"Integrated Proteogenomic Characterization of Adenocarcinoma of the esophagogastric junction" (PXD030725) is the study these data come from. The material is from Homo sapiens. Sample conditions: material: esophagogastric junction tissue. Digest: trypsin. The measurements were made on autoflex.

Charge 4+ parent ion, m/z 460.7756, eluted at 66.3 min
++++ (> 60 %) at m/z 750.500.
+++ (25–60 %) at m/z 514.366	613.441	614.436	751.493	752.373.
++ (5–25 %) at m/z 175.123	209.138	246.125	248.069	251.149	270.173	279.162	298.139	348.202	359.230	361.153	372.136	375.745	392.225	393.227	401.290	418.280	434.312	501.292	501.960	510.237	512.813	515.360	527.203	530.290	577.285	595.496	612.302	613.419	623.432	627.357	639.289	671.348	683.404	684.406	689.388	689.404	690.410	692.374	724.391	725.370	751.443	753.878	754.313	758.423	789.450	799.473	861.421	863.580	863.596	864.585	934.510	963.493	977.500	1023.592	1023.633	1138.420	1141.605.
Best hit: KPLHLLDC[+57.0215]IHVLLIR - 99%
Modifications: carbamidomethylation on C8; Molecular formula: C85H146N24O19S; Monoisotopic mass: 1839.0917 Da; Bonds covered: 7 of 14; From protein: Nuclear pore complex protein Nup155 (NUP155, O75694); Protein positions: 1319-1333; Neutral mass: 1839.073 Da; Order not shown by the fragments: K1-L3, H4-D7, L13-R15
Marked peaks:
| m/z | ion |
|---|---|
| 348.202 | int. PLH |
| 401.290 | y3 |
| 501.292 | y12+++ |
| 514.366 | y4 |
| 613.441 | y5 |
| 689.404 | int. PLHLLD |
| 750.500 | y6 |
| 751.443 | y12++ |
| 799.473 | b7-H2O |
| 863.580 | y7 |
| 864.585 | y7 isotope |
| 1023.633 | y8 |